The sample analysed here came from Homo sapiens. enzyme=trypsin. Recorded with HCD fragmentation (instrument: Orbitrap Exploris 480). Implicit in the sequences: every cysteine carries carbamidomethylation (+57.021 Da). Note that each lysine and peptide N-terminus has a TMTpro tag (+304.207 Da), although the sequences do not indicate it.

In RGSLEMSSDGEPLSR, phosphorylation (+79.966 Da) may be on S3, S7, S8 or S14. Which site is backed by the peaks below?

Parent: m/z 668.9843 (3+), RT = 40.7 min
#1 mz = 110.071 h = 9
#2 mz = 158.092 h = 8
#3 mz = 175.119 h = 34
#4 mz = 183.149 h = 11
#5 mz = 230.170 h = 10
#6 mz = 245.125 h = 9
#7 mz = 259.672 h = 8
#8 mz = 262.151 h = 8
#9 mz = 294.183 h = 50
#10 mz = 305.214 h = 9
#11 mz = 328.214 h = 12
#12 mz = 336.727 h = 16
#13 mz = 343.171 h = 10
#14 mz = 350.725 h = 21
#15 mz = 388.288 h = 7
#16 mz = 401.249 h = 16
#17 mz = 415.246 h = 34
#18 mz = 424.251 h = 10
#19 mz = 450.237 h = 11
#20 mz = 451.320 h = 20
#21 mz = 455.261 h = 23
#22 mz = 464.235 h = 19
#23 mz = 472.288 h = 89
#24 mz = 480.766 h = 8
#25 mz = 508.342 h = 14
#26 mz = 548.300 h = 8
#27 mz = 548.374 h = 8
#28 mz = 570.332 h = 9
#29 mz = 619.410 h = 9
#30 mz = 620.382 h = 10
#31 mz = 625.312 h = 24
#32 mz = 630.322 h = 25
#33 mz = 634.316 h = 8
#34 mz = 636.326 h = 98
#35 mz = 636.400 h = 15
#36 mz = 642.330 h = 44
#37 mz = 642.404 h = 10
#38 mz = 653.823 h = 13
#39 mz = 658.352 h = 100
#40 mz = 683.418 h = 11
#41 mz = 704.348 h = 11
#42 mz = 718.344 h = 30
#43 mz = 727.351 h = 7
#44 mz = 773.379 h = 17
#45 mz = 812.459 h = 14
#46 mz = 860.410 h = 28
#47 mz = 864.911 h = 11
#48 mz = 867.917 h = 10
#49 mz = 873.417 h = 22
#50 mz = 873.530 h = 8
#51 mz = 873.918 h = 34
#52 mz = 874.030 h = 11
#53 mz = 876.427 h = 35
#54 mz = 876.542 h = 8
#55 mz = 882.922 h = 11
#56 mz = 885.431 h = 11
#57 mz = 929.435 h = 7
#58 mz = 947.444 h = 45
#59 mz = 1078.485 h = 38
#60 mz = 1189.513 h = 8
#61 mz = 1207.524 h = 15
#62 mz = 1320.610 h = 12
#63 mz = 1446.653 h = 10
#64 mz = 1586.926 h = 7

Site = S3; peptide = RGS(ph)LEMSSDGEPLSR. The evidence from b5++ at 464.235, y9 at 947.444 and y10 at 1078.485 fits S3 and not S7. y8 at 860.410, y9 at 947.444 and y10 at 1078.485: consistent with S3, not with S8. The evidence from y4 at 472.288, y6 at 658.352 and y9 at 947.444 fits S3 and not S14.

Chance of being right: 0.99
What each peak is: 658.352: y6 | 636.326: p-H3PO4+++ | 472.288: y4 | 294.183: b3-H3PO4++ | 947.444: y9 | 1078.485: y10 | 175.119: y1 | 415.246: b5-H3PO4++ | 718.344: b11-H3PO4++ | 860.410: y8 | 625.312: b9-H3PO4++ | 455.261: y4-NH3 | 350.725: b4-H3PO4++ | 464.235: b5++ | 773.379: y7 | 1207.524: y11 | 653.823: b10-H3PO4++ | 1320.610: y12 | 1446.653: y14-H3PO4 | 343.171: b3++ | 305.214: tag ion | 245.125: y2-NH3 | 158.092: y1-NH3 | 480.766: b6-H3PO4++ | 1189.513: y11-H2O | 262.151: y2 | 259.672: b2++ | 929.435: y9-H2O